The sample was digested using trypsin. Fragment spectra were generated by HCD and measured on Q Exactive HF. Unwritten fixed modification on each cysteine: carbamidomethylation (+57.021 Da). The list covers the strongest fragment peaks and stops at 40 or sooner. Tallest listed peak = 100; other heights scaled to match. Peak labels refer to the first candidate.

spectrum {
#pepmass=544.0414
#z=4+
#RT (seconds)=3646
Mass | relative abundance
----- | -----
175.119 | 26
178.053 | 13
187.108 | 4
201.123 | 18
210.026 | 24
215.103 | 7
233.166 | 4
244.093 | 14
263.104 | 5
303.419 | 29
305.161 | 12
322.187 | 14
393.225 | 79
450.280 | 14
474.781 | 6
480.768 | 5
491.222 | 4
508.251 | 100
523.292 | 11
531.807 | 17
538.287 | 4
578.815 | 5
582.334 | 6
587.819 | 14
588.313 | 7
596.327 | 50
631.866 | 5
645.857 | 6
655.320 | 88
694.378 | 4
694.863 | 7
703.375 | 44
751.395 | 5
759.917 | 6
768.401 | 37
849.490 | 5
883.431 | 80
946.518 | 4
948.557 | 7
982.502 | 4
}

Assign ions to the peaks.
y1 at 175.119, y2 at 322.187, y3 at 393.225, y4 at 508.251, y5 at 655.320, y6 at 768.401, y7 at 883.431, y8 at 982.502, b4 at 450.280, b8 at 849.490, b9 at 948.557, b9^2 at 474.781, b10^2 at 531.807, b11^2 at 596.327, b12^2 at 645.857, b13^2 at 703.375, b14^2 at 759.917, y2-NH3 at 305.161, y4-NH3 at 491.222, b10-NH3^2 at 523.292, b11-NH3^2 at 587.819, b13-H2O^2 at 694.378, b13-NH3^2 at 694.863, b14-NH3^2 at 751.395, int(VD-CO) at 187.108, int(VD) at 215.103, int(NE) at 244.093, int(FD) at 263.104

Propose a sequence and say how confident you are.
KIAHGKVDVNEVDLFDAFR (99%)

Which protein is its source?
RNA cytidine acetyltransferase (Dvir\GJ15181, B4MD85), residues 76 to 94.

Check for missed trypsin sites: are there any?
It contains 2, located after K1 and K6.

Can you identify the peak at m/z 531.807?
Assignment for m/z 531.807: b10^2, i.e. the first 10 residues (KIAHGKVDVN), charge 2+.